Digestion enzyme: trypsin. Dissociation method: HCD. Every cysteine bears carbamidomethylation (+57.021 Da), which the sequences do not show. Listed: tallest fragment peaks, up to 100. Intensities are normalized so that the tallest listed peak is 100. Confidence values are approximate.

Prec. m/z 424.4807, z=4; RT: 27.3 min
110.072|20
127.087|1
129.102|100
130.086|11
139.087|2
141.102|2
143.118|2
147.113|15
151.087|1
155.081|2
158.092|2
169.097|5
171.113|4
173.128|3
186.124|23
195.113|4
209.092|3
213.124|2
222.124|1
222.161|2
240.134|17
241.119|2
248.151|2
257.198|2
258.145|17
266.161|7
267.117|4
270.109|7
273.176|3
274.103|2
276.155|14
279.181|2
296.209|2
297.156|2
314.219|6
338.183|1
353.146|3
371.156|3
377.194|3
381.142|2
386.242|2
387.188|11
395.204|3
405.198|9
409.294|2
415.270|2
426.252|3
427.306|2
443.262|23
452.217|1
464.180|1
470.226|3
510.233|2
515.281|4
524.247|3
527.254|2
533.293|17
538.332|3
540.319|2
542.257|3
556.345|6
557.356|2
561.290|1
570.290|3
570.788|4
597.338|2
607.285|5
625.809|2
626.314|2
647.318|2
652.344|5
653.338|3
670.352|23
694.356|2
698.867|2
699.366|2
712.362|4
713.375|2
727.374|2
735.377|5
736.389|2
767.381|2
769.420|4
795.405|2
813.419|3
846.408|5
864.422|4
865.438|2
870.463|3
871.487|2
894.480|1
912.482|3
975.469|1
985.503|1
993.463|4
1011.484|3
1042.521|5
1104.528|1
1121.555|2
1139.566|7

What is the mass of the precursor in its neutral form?
1693.894 Da. Working: subtract the proton mass 1.00728 from the m/z, then multiply by 4.

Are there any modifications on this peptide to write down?
No modification to report.

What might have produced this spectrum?
IGKKEPGDTVHKEEK - 0.90

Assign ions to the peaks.
- 129.102: y1-H2O+
- 670.352: y5+
- 443.262: int(GKKE)
- 110.072: immonium H
- 258.145: y2-H2O+
- 533.293: y4+
- 147.113: y1+
- 276.155: y2+
- 130.086: y1-NH3+
- 387.188: y3-H2O+
- 405.198: y3+
- 1139.566: y10+
- 270.109: int(PGD)
- 314.219: int(GKK)
- 556.345: b5+
- 652.344: y5-H2O+
- 1042.521: y9+
- 607.285: int(PGDTVH)
- 769.420: y6+
- 515.281: y4-H2O+
- 171.113: b2+
- 570.788: y10++ 13C
- 570.290: y10++
- 371.156: int(PGDT)
- 870.463: y7+
- 395.204: int(HKE)
- 377.194: int(HKE-H2O)
- 470.226: int(PGDTV)
- 538.332: b5-H2O+
- 524.247: int(HKEE)
- 143.118: a2+
- 1121.555: y10-H2O+
- 141.102: b3-H2O++
- 427.306: b4+
- 386.242: int(KKE)
- 626.314: y11-H2O++ 13C
- 274.103: int(GDT)
- 625.809: y11-H2O++
- 409.294: b4-H2O+
- 985.503: y8+
- 338.183: int(TVH)

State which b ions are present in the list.
b2, b4 and b5.

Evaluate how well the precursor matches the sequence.
Calculated m/z: 424.4823; error: -3.7 ppm.

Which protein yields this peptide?
p21-activated protein kinase-interacting protein 1 (PAK1IP1, Q9NWT1), residues 329 to 343.

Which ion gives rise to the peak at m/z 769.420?
The peak at m/z 769.420 is the ion y6+, which here means the last 6 residues (VHKEEK), charge 1+.